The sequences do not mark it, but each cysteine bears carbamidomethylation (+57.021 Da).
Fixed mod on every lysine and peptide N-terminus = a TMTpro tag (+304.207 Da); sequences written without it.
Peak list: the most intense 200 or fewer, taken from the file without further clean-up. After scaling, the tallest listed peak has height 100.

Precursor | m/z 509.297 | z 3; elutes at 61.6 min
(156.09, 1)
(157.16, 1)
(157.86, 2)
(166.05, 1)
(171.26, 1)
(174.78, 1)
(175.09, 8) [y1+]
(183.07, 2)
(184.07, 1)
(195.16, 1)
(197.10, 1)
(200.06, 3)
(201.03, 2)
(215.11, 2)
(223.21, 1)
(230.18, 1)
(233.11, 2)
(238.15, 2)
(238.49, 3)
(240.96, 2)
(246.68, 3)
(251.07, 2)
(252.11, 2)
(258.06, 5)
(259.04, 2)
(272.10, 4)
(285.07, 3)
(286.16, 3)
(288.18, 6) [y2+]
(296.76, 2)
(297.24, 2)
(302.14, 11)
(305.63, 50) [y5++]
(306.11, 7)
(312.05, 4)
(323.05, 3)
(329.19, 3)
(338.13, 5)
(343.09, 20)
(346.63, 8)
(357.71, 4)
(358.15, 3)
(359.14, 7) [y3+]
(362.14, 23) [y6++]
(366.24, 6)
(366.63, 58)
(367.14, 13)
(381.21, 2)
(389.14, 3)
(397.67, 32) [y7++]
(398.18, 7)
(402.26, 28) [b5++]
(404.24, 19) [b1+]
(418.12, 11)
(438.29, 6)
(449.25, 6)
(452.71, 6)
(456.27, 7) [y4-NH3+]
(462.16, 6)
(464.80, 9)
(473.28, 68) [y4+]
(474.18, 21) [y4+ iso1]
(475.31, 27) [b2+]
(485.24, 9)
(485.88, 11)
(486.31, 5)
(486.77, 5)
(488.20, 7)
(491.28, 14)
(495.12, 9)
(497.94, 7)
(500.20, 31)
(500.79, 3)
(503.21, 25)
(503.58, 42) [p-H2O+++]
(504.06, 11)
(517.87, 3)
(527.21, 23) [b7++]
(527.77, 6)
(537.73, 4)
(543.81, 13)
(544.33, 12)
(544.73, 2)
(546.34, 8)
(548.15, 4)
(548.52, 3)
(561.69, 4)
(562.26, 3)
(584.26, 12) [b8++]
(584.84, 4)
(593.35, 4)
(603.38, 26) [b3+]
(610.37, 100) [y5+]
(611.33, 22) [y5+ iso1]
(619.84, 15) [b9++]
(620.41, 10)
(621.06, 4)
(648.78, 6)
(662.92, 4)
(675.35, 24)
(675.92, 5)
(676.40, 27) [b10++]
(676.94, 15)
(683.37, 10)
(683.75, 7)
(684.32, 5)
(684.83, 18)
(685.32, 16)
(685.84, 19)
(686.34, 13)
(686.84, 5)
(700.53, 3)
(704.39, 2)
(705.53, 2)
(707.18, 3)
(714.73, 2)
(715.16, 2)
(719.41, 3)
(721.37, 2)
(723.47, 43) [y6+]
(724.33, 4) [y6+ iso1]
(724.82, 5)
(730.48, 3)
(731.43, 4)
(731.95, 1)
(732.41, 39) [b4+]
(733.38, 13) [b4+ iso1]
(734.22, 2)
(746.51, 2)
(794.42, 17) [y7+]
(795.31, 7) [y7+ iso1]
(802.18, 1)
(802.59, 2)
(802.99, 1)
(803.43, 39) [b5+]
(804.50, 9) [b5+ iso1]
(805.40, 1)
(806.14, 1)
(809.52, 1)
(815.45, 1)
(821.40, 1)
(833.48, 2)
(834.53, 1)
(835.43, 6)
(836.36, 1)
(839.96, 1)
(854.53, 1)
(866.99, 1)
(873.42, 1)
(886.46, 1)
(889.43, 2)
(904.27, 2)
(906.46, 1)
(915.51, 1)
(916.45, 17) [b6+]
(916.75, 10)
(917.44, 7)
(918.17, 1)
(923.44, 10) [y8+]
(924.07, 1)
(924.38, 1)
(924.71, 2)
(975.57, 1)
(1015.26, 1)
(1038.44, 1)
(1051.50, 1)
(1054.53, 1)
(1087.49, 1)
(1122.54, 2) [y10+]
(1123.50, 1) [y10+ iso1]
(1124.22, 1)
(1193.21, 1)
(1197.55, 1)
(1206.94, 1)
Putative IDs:
* VAQEALHNALR (very strong)
Formula: C60[13C]7H113N19[15N]2O19; Monoisotopic mass: 1524.8697 Da; Bonds covered: 10 of 10; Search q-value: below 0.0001; Measured neutral mass: 1524.869 Da

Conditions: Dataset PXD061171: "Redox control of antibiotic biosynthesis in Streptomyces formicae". Organism: Streptomyces formicae. Conditions of this sample: material: whole-cell biomass; medium: SFM agar; time: 5 days growth. Proteolysis was carried out with trypsin. Mass spectrometer: Orbitrap Eclipse. Fragmentation method: CID. Fragment m/z values are accurate only to about 0.5.